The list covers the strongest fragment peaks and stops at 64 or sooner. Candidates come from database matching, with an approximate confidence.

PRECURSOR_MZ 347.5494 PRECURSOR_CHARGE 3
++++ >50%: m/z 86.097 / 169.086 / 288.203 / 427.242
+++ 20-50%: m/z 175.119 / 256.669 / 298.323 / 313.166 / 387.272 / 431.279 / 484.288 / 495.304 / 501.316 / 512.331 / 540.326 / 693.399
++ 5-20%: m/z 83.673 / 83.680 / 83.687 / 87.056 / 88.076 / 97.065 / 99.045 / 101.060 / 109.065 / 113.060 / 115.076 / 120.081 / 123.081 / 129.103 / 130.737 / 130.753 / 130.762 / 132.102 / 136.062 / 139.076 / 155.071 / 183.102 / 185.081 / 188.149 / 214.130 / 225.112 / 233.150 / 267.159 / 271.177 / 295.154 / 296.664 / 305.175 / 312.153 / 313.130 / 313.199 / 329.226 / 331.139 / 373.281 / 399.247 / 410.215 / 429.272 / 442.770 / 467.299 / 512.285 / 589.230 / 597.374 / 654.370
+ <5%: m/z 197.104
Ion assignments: [(86.10, "imm(L/I)"), (87.06, "imm(N)"), (175.12, "y1"), (197.10, "b2-NH3"), (214.13, "b2"), (271.18, "y2-NH3"), (288.20, "y2"), (313.20, "b3"), (387.27, "y3"), (399.25, "a4"), (410.22, "b4-NH3"), (427.24, "b4"), (484.29, "y4-NH3"), (501.32, "y4"), (512.33, "a5"), (540.33, "b5"), (597.37, "y5-NH3"), (654.37, "b6")]
Matches:
1) GRVNLNVLR | 99%
Formula: C44H81N17O12; Theoretical neutral mass: 1039.6251 Da; Mass error: +1.3 ppm; Intensity explained: 48%; Species: Homo sapiens

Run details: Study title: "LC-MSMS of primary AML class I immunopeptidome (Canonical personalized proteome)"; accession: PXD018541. This sample is of Homo sapiens origin. Sample details: material: xenograft tumor from NSG mouse; clinical group: acute myeloid leukemia; extract: MHC class I peptides. Digestion: none; peptides measured without protease treatment. The experiment used Q Exactive HF as its mass spectrometer.